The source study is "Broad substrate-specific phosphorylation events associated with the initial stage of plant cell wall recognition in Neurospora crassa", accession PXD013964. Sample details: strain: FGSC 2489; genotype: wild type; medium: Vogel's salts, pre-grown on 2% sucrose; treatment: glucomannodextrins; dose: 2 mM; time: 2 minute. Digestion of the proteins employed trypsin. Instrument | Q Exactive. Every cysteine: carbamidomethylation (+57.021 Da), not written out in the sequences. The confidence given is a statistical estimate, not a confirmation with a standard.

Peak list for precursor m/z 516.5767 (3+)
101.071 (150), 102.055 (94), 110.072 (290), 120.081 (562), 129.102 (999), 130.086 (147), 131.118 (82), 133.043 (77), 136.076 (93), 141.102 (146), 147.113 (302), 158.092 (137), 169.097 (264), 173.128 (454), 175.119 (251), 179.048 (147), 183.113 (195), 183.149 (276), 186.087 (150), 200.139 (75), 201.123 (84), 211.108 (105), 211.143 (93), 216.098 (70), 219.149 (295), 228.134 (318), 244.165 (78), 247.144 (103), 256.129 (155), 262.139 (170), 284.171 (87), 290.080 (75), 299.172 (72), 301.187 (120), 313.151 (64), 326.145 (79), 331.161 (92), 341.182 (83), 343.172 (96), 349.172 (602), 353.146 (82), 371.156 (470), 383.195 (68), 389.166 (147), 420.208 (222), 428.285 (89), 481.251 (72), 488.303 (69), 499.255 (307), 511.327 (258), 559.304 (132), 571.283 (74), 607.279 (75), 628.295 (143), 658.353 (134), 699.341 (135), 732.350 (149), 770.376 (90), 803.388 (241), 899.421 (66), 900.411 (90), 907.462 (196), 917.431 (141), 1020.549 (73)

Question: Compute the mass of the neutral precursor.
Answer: 1546.708 Da, the result of (m/z minus 1.00728) times 3.

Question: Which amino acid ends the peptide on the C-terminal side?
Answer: K (lysine).

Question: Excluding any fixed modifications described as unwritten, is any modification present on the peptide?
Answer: None.

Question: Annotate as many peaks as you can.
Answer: 147.113 (y1+ +K) | 284.171 (y2+ +H) | 571.283 (y5+ +SEA) | 699.341 (y7+ +GA) | 770.376 (y8+ +A) | 899.421 (y9+ +E) | 247.144 (b2+ +FV) | 129.102 (y1-H2O+) | 130.086 (y1-NH3+) | 313.151 (y6-NH3++) | 219.149 (a2+) | 102.055 (immonium E) | 110.072 (immonium H) | 120.081 (immonium F) | 133.043 (immonium C(cam))

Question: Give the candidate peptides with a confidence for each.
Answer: FVLCEEAGASEAHK (confidence 99%)

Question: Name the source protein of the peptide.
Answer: Oxidoreductase (NCU09931, F5H9K1), residues 228 to 241.

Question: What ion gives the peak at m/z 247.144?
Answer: The peak at m/z 247.144 is assigned to b2+, which represents the first 2 residues (FV), charge 1+.

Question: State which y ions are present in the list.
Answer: y1, y2, y5, y7, y8 and y9.